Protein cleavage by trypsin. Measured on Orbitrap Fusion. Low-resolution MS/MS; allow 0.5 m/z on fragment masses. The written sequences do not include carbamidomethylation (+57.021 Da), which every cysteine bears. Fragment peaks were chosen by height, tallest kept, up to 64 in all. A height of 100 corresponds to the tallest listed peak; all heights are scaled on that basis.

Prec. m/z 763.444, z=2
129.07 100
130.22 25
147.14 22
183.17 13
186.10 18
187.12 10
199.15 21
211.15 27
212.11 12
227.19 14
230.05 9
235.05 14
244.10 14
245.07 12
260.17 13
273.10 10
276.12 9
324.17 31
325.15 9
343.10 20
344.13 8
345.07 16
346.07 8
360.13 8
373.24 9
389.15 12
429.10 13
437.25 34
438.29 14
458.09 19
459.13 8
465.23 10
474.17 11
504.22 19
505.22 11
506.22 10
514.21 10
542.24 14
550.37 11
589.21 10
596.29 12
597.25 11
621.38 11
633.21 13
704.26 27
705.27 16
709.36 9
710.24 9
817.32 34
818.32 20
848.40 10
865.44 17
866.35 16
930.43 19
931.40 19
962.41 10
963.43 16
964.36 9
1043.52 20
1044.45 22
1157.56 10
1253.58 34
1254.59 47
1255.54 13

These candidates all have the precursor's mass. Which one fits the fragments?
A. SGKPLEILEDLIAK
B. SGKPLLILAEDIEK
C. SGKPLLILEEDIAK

B, sequence SGKPLLILAEDIEK. b and y ions matched to peaks: 6 for A, 13 for B and 9 for C.

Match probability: 0.99
Annotation: 129.07 = y1-H2O, 147.14 = y1, 273.10 = b3, 276.12 = y2, 389.15 = y3, 465.23 = b5-H2O, 504.22 = y4, 596.29 = b6, 633.21 = y5, 704.26 = y6, 709.36 = b7, 817.32 = y7, 818.32 = y7 13C, 930.43 = y8, 1043.52 = y9, 1253.58 = y11